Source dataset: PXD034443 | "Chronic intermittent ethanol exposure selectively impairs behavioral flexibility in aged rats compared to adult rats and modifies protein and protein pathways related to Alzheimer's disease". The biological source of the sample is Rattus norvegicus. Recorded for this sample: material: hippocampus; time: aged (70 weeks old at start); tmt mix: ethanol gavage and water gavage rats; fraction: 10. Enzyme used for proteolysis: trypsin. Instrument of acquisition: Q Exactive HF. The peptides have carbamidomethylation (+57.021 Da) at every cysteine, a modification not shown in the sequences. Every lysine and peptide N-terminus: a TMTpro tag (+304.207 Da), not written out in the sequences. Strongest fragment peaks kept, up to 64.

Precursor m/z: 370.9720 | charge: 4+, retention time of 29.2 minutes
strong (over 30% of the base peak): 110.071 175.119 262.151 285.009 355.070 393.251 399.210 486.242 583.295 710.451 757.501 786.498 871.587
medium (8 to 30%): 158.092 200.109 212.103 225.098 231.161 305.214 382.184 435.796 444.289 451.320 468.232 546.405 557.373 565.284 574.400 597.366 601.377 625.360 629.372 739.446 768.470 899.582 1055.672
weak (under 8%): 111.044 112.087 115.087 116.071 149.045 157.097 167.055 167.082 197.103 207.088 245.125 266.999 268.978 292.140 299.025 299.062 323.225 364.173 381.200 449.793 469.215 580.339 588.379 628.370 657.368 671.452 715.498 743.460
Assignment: RLPNLPSHSR
Assignment confidence: 0.99
PTMs: only the fixed ones; Formula: C58[13C]7H110N20[15N]2O17; Calculated monoisotopic mass: 1479.8595 Da; Precursor error: -0.4 ppm; Matched intensity: 50%; Backbone bonds with an ion: 9 of 9; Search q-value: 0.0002; Observed mass: 1479.859 Da; Residues the ladder does not order: none
Interpreted peaks: 175.119 [y1], 262.151 [y2], 399.210 [y3], 200.109 [y3(2+)], 486.242 [y4], 583.295 [y5], 231.161 [b1(2+)], 574.400 [b2], 671.452 [b3], 393.251 [b4(2+)], 449.793 [b5(2+)], 158.092 [y1-17], 245.125 [y2-17], 381.200 [y3-18], 382.184 [y3-17], 468.232 [y4-18], 469.215 [y4-17], 565.284 [y5-18], 557.373 [b2-17], 768.470 [b4-17], 546.405 [a2], 197.103 [int. SH-28], 207.088 [int. SH-18], 212.103 [int. PN], 225.098 [int. SH], 110.071 [imm. H], 112.087 [imm. R-17], 305.214 [tag ion]